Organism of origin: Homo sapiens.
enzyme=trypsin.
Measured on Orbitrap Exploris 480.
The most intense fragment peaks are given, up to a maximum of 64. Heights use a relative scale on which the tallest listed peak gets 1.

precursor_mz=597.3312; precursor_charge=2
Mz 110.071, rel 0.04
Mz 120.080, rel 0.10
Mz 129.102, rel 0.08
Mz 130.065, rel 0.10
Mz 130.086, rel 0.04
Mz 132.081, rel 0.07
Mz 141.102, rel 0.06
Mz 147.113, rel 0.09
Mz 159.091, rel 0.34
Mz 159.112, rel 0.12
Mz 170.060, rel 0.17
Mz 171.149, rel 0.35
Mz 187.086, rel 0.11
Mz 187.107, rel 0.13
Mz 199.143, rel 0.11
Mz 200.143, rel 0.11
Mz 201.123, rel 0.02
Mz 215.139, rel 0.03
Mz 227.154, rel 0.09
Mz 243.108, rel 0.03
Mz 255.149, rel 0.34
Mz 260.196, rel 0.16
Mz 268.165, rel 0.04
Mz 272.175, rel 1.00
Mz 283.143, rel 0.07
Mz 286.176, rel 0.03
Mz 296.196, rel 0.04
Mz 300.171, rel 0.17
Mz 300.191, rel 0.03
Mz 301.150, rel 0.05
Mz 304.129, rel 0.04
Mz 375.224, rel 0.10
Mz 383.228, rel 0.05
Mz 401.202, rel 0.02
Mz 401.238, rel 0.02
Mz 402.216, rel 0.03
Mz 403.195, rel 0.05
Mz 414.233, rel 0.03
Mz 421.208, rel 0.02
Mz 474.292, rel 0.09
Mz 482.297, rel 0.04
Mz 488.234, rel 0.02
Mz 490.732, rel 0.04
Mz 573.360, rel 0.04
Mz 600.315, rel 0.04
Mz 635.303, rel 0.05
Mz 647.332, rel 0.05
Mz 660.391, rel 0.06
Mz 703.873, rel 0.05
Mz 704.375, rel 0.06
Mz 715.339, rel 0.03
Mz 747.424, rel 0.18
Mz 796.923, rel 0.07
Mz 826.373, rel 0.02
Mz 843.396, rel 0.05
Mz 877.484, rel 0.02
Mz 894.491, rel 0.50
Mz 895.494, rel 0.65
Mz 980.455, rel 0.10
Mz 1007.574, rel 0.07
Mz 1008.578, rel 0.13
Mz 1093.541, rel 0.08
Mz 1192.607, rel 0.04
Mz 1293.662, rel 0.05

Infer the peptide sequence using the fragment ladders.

The precursor ion at m/z 597.3312 carries charge 2+, so its neutral mass is 1192.648 Da.

y series, reading in from the C-terminus, initial value water plus a proton (19.018):
y1 147.113: +128.095 = K
y2 260.196: +113.083 = L/I
y3 375.224: +115.028 = D
y4 474.292: +99.068 = V
y5 573.360: +99.068 = V
y6 660.391: +87.031 = S
y7 747.424: +87.033 = S
y8 894.491: +147.067 = F
y9 1007.574: +113.083 = L/I
Gap between the last y ion and the whole peptide (MH+): 186.08 = W

The peptide matched here is WIFSSVVDLK; its mass is calculated as 1192.649 Da. Note that the steps do not separate L from I.

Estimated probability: 99%
Identified fragments: a2 272.18, y8 894.49, internal VV-CO 171.15, immonium W 159.09, y7 747.42, b2 300.17, y2 260.20, internal SV 187.11, internal SV-CO 159.11, internal VV 199.14, y3 375.22, immonium F 120.08, y1 147.11, y4 474.29, y1-H2O 129.10, y9 1007.57, y6 660.39, internal SVV-H2O 268.17, y1-NH3 130.09, y5 573.36, internal SVV 286.18, internal FSSV 421.21, internal SVVD 401.20